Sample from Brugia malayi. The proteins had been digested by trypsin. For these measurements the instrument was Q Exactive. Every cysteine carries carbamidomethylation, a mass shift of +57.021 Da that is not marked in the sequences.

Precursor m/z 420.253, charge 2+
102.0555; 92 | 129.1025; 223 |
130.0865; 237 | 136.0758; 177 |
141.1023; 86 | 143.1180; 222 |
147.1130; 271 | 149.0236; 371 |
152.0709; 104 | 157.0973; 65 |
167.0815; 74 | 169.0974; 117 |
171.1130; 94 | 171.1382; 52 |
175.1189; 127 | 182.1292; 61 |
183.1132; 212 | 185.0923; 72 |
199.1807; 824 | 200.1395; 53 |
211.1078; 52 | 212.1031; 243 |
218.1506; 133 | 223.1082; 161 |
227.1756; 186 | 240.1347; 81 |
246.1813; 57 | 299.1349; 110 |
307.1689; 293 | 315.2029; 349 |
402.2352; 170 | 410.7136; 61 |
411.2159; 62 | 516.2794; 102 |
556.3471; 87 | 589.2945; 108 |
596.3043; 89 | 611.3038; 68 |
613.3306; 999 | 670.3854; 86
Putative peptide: LIPNTGPK (probable, 95%)
Modifications: none | Calculated mass: 838.4913 Da | Backbone bonds with an ion: 4 of 7 | Protein match: Bm9223 (Bm9223, A0A0K0JYI8) | Residues: 109-116 | Order not shown by the fragments: T5-P7
Ion assignments: 613.3306 -> y6, 199.1807 -> a2, 307.1689 -> y6(2+), 147.1130 -> y1, 212.1031 -> internal PN, 130.0865 -> y1-NH3, 129.1025 -> y1-H2O, 227.1756 -> b2, 402.2352 -> y4, 516.2794 -> y5, 596.3043 -> y6-NH3